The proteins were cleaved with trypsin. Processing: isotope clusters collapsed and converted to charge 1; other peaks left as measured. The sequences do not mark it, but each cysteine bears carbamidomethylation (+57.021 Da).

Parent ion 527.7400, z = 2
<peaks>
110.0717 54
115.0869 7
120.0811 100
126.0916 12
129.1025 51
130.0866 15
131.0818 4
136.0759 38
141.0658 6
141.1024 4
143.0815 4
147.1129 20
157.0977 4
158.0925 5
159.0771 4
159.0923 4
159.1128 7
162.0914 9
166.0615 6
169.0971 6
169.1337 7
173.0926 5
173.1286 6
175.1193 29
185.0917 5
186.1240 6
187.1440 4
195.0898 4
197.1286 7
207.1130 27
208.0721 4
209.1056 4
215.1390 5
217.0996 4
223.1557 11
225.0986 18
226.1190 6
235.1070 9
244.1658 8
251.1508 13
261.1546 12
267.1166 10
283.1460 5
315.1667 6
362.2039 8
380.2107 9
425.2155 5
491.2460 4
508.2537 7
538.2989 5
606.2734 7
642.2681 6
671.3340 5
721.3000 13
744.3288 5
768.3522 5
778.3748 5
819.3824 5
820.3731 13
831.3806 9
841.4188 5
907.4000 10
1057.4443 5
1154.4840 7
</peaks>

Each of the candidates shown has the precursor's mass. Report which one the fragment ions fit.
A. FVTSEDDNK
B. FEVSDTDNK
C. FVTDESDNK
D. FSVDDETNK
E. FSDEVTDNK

(D)

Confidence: 99%
Marked peaks: imm. F (120.0811), y1-H2O (129.1025), a2 (207.1130), y1 (147.1129), y1-NH3 (130.0866), y6 (721.3000), y7 (820.3731), y2 (261.1546), y8 (907.4000), b2 (235.1070), y3 (362.2039), y5 (606.2734), b2-H2O (217.0996), y4 (491.2460)